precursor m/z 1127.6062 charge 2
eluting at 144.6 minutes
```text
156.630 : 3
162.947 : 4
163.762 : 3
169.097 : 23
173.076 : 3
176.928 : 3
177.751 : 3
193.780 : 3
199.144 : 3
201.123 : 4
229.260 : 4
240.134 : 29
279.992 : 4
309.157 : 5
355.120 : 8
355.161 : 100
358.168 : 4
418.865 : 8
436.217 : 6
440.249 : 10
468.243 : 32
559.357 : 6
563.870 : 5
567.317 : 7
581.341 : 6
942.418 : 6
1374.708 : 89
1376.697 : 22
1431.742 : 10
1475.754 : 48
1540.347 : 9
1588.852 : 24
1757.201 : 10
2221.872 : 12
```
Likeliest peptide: VVPAADIITPNQFEAELLTGR (0.90)
Explained intensity: 58% | Bonds covered: 5 of 20 | Measured neutral mass: 2253.198 Da | Residues the ladder does not order: P3-I7, P10-E16, L17-R21
Ion assignments: 199.144 b2; 240.134 int. PAA; 355.161 int. PAAD; 559.357 y5; 1374.708 y12; 1475.754 y13; 1588.852 y14

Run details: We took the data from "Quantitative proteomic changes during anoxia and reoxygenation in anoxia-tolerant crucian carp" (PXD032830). The study asks how the proteome of the anoxia-tolerant crucian carp responds to anoxia and reoxygenation. Brain, heart and liver from fish kept in normoxia, five days of anoxia, or five days of anoxia plus one day of reoxygenation (six fish per group) were analysed by label-free proteomics. The sample: organism: Carassius carassius. The digesting enzyme was trypsin. The peptides were measured on Q Exactive.